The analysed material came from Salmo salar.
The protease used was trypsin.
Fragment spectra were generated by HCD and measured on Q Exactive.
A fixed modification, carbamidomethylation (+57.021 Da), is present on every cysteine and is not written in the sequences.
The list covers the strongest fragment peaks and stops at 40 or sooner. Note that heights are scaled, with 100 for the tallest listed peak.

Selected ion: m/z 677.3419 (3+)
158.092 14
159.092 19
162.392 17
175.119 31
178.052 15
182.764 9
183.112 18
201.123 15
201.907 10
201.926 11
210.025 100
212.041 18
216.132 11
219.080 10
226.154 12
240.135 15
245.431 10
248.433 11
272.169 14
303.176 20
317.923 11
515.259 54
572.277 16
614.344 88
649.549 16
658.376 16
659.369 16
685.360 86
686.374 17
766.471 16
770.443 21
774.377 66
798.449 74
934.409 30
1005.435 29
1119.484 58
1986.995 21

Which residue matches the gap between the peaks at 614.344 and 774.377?
A difference of 160.033 is observed; it matches cysteine (C) with carbamidomethylation, residue mass 160.031.

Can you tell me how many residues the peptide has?
Peptide length = 18 residues.

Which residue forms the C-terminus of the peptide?
Arginine (R)

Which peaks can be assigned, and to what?
y1	175.119
y5	614.344
y6	774.377
y7	934.409
y8	1005.435
y9	1119.484
b5	515.259
b6	572.277
b7	685.360
b8	798.449
y1-NH3	158.092
imm(W)	159.092

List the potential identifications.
{"TRAADGILLNACCPGWVR": "high, 99%"}

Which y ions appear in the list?
y1, y5, y6, y7, y8 and y9.

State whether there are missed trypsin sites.
1, on the C-terminal side of R2.

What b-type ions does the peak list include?
b5, b6, b7 and b8.

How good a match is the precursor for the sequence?
Compared with the calculated m/z (677.3401), the error amounts to +2.6 ppm.